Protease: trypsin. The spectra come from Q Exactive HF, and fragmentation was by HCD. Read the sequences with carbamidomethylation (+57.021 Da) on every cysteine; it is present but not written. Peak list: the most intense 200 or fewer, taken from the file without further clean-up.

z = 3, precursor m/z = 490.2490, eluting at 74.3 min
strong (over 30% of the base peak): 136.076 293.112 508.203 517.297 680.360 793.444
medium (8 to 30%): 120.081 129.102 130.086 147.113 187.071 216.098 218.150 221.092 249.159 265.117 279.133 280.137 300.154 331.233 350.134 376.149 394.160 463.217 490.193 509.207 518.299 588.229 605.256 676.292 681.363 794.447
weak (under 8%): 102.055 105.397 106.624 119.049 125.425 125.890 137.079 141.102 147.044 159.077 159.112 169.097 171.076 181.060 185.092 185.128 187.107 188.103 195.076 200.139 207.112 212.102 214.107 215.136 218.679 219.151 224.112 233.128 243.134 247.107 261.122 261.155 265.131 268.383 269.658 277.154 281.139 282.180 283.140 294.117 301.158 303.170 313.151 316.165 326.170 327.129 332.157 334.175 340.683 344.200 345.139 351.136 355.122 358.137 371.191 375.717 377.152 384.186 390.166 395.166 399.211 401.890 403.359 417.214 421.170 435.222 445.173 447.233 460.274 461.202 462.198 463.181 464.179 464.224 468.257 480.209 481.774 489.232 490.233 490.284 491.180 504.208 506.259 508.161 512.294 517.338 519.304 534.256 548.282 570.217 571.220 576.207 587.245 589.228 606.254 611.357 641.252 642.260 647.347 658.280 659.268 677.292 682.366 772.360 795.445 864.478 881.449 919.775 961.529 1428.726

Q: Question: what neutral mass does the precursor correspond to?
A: It comes to 1467.725 Da, via (m/z − 1.00728) × 3.

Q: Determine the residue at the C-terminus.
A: Lysine, symbol K.

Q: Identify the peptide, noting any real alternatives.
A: YETNPALYGELAK
Confidence in the match: 99%

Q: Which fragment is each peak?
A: y1 (147.113) | y2 (218.150) | y3 (331.233) | y4 (460.274) | y5 (517.297) | y6 (680.360) | y6 2+ (340.683) | y7 (793.444) | y8 (864.478) | y9 (961.529) | b2 (293.112) | b3 (394.160) | b4 (508.203) | b5 (605.256) | b6 (676.292) | y1-H2O (129.102) | y1-NH3 (130.086) | y2-H2O (200.139) | b3-H2O (376.149) | b5-H2O (587.245) | b5-NH3 (588.229) | b6-H2O (658.280) | b6-NH3 (659.268) | a2 (265.117) | a4 (480.209) | internal PA-CO (141.102) | internal GE-CO (159.077) | internal PA (169.097) | internal AL (185.128) | internal GE (187.071) | internal TN-CO (188.103) | internal NP (212.102) | internal EL-CO (215.136) | internal TN (216.098) | internal YG (221.092) | internal EL (243.134) | internal LY-CO (249.159) | internal LY (277.154) | internal PAL (282.180) | internal NPA (283.140) | internal GEL (300.154) | internal TNP (313.151) | internal ETN-H2O (327.129) | internal LYG (334.175) | internal ETN (345.139) | internal YGE (350.134) | internal GELA (371.191) | internal TNPA (384.186) | internal LYGE (463.217) | Imm-E (102.055) | Imm-Y (136.076) | Imm-Y 13C (137.079) | y2 13C (219.151) | b2 13C (294.117) | internal GEL 13C (301.158) | internal YGE 13C (351.136) | b3-H2O 13C (377.152) | b3 13C (395.166) | internal LYGE 13C (464.224) | b4 13C (509.207) | y5 13C (518.299) | y5 13C2 (519.304) | b5-NH3 13C (589.228) | b5 13C (606.254) | b6 13C (677.292) | y6 13C (681.363) | y6 13C2 (682.366) | y7 13C (794.447) | y7 13C2 (795.445)

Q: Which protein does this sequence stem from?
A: Beta carbonic anhydrase 1, chloroplastic (BCA1, P27140, Arabidopsis thaliana), residues 144 to 156 (shared; other genes: 8).

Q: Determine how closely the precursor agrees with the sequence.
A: The error is +0.4 ppm, given a calculated m/z of 490.2488.

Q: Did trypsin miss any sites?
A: No missed cleavages.